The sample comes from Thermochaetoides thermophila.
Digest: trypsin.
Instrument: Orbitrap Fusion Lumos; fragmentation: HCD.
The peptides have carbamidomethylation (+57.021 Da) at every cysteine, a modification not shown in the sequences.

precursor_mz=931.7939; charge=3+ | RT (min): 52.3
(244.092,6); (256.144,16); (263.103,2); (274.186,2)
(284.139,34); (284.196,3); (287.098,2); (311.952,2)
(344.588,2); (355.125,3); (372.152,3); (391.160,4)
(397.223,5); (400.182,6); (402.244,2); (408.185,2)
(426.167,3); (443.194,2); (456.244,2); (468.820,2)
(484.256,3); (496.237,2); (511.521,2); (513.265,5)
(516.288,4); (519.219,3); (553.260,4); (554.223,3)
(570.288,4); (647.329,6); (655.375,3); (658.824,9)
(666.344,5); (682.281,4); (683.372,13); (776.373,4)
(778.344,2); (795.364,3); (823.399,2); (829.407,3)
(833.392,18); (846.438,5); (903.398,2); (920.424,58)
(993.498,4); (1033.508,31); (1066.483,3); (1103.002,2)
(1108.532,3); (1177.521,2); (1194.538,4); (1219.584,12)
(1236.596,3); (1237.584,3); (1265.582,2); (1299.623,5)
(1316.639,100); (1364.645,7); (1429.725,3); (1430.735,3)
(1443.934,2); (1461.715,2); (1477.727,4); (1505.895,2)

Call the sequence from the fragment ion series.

With a charge of 3+, the precursor at m/z 931.7939 amounts to 2792.360 Da as a neutral molecule.

With water plus a proton (19.018) as the starting point, the y ladder from the C-terminus reads:
y2 274.186: +255.168 = a gap consistent with R + V
y3 402.244: +128.058 = Q
y4 516.288: +114.044 = N
y5 647.329: +131.041 = M
y6 776.373: +129.044 = E
y7 833.392: +57.019 = G
y8 920.424: +87.032 = S
y9 1033.508: +113.084 = L/I
y10 1219.584: +186.076 = W
y11 1316.639: +97.055 = P
y12 1429.725: +113.086 = L/I
From the last y ion up to MH+: 1363.64 = a stretch of undetermined residues

b series, reading in from the N-terminus, initial value a proton (1.007):
b 284.196: +283.189 = a stretch of undetermined residues
b 456.244: +172.048 = a gap consistent with D + G
b 570.288: +114.044 = N
b 683.372: +113.084 = L/I
b 846.438: +163.066 = Y
b 993.498: +147.060 = F
b 1108.532: +115.034 = D
b 1236.596: +128.064 = Q
b 1364.645: +128.049 = Q
b 1477.727: +113.082 = L/I

These singly charged ions give only part of the sequence: (283.189 Da)(172.048 Da)NLYFDQQLPWLSGEMNQ(255.168 Da). L stands for leucine or isoleucine, which have the same mass.

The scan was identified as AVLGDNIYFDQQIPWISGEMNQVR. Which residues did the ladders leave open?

283.189 Da is AVL, whose residues add up to 283.190.
172.048 Da is GD, whose residues add up to 172.048.
255.168 Da is VR, whose residues add up to 255.170.
Total: 2792.359 Da calculated, 2792.360 Da from the precursor.

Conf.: 0.99
Identified fragments: 1316.639 -> y11, 920.424 -> y8, 284.139 -> internal PW, 1033.508 -> y9, 833.392 -> y7, 256.144 -> internal PW-CO, 683.372 -> b7, 1219.584 -> y10, 658.824 -> y11²⁺, 1364.645 -> b12, 647.329 -> y5, 244.092 -> internal DQ, 400.182 -> internal LGDN, 397.223 -> internal IPW, 846.438 -> b8, 666.344 -> b7-NH3, 1299.623 -> y11-NH3, 570.288 -> b6, 776.373 -> y6, 516.288 -> y4, 553.260 -> b6-NH3, 1477.727 -> b13, 993.498 -> b9, 391.160 -> internal FDQ, 829.407 -> b8-NH3, 1430.735 -> y12 iso1, 1236.596 -> b11, 1429.725 -> y12, 519.219 -> internal FDQQ, 284.196 -> b3, 372.152 -> internal DQQ, 1108.532 -> b10, 426.167 -> internal YFD, 484.256 -> internal PWIS, 655.375 -> a7, 554.223 -> internal YFDQ, 456.244 -> b5, 263.103 -> internal FD, 402.244 -> y3, 287.098 -> internal GDN, 274.186 -> y2, 903.398 -> y8-NH3